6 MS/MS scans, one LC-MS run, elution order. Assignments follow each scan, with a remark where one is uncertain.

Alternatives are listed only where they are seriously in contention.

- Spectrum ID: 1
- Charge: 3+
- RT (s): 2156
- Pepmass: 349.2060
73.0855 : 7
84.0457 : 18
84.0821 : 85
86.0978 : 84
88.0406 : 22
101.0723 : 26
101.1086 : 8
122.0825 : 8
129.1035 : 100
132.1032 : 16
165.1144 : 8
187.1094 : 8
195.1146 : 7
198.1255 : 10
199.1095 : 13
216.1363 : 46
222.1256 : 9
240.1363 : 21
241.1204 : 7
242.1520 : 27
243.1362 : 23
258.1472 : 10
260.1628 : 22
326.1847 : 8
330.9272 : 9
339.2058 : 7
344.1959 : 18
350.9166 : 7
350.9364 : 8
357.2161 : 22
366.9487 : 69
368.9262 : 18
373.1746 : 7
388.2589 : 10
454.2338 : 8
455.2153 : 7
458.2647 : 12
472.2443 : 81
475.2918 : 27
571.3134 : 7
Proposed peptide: KEVDVSKQL 99%
Error: +14.0 ppm
Source protein: Small kinetochore-associated protein (KNSTRN, Q9Y448)
Species: Homo sapiens
Interpreted peaks:
| m/z | ion |
|---|---|
| 84.0821 | immonium K-NH3 |
| 86.0978 | immonium L/I |
| 472.2443 | b4 |
| 216.1363 | internal-SK |
| 475.2918 | y4 |
| 242.1520 | y2-H2O |
| 101.0723 | immonium Q |
| 243.1362 | y2-NH3 |
| 88.0406 | immonium D |
| 260.1628 | y2 |
| 357.2161 | b3 |
| 240.1363 | b2-H2O |
| 84.0457 | immonium E-H2O |
| 344.1959 | internal-SKQ |
| 132.1032 | y1 |
| 458.2647 | y4-NH3 |
| 388.2589 | y3 |
| 198.1255 | internal-SK-H2O |
| 258.1472 | b2 |
| 101.1086 | a1 |
| 326.1847 | internal-SKQ-H2O |
| 454.2338 | b4-H2O |
| 187.1094 | internal-VS |
| 339.2058 | b3-H2O |
| 571.3134 | b5 |
| 241.1204 | b2-NH3 |
| 455.2153 | b4-NH3 |

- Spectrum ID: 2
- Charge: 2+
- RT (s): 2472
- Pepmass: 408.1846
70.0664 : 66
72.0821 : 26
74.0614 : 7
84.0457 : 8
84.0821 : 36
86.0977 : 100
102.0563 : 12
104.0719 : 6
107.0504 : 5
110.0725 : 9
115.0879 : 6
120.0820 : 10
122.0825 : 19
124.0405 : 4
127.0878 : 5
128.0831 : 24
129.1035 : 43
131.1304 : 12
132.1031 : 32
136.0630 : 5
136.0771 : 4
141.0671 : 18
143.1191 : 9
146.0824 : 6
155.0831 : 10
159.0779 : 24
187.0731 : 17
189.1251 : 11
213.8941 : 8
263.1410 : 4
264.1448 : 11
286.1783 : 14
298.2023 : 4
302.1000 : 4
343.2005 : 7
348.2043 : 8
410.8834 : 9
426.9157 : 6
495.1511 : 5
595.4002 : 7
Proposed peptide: GEGDNGPGL 98%
Error: +10.9 ppm
Source protein: NAD-dependent protein deacetylase sirtuin-1 (SIRT1, Q96EB6)
Species: Homo sapiens
Interpreted peaks:
| m/z | ion |
|---|---|
| 86.0977 | immonium L/I |
| 70.0664 | immonium P |
| 132.1031 | y1 |
| 159.0779 | a2 |
| 187.0731 | b2 |
| 286.1783 | y3 |
| 102.0563 | immonium E |
| 189.1251 | y2 |
| 155.0831 | internal-GP |
| 84.0457 | immonium E-H2O |
| 343.2005 | y4 |
| 127.0878 | internal-GP-CO |
| 302.1000 | internal-EGD |

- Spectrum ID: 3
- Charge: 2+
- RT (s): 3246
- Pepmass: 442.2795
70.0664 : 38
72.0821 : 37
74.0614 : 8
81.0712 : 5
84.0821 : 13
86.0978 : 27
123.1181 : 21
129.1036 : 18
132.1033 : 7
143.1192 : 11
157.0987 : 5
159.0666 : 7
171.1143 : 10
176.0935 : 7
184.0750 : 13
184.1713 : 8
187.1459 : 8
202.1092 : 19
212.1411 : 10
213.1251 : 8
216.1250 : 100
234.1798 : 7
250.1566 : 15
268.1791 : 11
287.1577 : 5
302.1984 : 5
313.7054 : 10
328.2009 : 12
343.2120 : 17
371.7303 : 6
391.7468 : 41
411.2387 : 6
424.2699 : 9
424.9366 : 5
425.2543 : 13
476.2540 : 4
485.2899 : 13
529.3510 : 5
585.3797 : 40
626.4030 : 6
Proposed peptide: VASPALRAV 60%; alternatively anything else 40%
Interpreted peaks:
| m/z | ion |
|---|---|
| 70.0664 | immonium P |
| 72.0821 | immonium V |
| 86.0978 | immonium L/I |
| 328.2009 | y3-NH3 |
| 143.1192 | a2 |
| 171.1143 | b2 |
| 313.7054 | y6²⁺ |
| 626.4030 | y6 |
| 529.3510 | y5 |

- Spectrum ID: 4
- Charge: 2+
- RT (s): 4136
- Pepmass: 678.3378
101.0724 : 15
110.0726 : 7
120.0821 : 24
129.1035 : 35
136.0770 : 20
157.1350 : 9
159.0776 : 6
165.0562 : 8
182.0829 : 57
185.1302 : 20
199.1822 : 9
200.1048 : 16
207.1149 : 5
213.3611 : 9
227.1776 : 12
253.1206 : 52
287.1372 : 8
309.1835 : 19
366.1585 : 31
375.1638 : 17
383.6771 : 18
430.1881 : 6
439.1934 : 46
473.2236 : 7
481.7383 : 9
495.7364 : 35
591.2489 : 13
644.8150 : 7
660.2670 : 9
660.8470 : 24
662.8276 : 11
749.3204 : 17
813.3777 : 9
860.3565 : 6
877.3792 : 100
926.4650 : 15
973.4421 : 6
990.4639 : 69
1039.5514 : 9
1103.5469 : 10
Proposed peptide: KM(+15.99)DEASAQLLAY 95%
Error: +12.7 ppm
Source protein: MANSC domain-containing protein 1 (MANSC1, Q9H8J5)
Species: Homo sapiens
Interpreted peaks:
| m/z | ion |
|---|---|
| 877.3792 | b8 |
| 990.4639 | b9 |
| 182.0829 | y1 |
| 253.1206 | y2 |
| 439.1934 | b8²⁺ |
| 495.7364 | b9²⁺ |
| 366.1585 | b7-H2O²⁺ |
| 185.1302 | internal-LA |
| 136.0770 | immonium Y |
| 749.3204 | b7 |
| 375.1638 | b7²⁺ |
| 200.1048 | internal-AQ |
| 101.0724 | immonium Q |
| 926.4650 | b9-CH4SO |
| 591.2489 | b5 |
| 227.1776 | internal-LL |
| 1103.5469 | b10 |
| 813.3777 | b8-CH4SO |
| 1039.5514 | b10-CH4SO |
| 199.1822 | internal-LL-CO |
| 660.2670 | b6-H2O |
| 157.1350 | internal-LA-CO |
| 287.1372 | internal-SAQ |
| 159.0776 | internal-AS |
| 430.1881 | b8-H2O²⁺ |
| 860.3565 | b8-NH3 |
| 973.4421 | b9-NH3 |

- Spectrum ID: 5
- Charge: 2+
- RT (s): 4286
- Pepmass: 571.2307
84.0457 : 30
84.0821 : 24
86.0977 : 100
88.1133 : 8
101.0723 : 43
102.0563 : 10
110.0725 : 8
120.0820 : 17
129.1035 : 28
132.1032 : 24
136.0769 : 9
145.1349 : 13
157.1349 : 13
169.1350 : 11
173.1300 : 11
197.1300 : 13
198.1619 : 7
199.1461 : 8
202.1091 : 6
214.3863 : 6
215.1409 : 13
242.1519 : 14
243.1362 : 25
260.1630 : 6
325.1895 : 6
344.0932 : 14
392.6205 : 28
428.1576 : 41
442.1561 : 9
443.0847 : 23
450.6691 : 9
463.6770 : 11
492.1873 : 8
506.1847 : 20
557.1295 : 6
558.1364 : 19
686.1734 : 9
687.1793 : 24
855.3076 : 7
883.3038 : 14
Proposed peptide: no reliable match

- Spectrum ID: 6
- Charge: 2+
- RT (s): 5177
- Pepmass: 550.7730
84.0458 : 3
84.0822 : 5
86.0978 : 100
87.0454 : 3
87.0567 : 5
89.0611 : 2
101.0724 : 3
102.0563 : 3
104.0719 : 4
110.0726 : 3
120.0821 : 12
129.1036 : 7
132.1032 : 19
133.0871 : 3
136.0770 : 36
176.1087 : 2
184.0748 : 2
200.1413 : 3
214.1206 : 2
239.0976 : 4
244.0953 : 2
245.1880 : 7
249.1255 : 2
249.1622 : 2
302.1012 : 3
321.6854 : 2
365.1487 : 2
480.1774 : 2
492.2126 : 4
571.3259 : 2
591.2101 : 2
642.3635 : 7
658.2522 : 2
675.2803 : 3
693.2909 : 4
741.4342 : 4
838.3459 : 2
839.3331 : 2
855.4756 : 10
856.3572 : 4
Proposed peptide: FTQDSNYLL 95%
Error: +11.7 ppm
Source protein: Serine-threonine kinase receptor-associated protein (STRAP, Q9Y3F4)
Species: Homo sapiens
Interpreted peaks:
| m/z | ion |
|---|---|
| 86.0978 | immonium L/I |
| 136.0770 | immonium Y |
| 132.1032 | y1 |
| 120.0821 | immonium F |
| 245.1880 | y2 |
| 87.0567 | immonium N |
| 693.2909 | b6 |
| 856.3572 | b7 |
| 492.2126 | b4 |
| 675.2803 | b6-H2O |
| 101.0724 | immonium Q |
| 84.0458 | immonium Q-NH3 |
| 839.3331 | b7-NH3 |
| 244.0953 | internal-QD |
| 365.1487 | internal-SNY |
| 838.3459 | b7-H2O |
| 480.1774 | internal-DSNY |
| 249.1255 | b2 |

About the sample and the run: organism=Homo sapiens. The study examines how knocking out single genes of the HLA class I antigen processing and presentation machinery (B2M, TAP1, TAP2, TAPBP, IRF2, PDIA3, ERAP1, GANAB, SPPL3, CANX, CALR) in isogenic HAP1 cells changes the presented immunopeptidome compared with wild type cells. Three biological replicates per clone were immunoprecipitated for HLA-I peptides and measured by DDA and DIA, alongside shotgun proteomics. Enzyme field: none; sample not digested. Tandem mass spectra were obtained on Q Exactive HF by means of HCD fragmentation.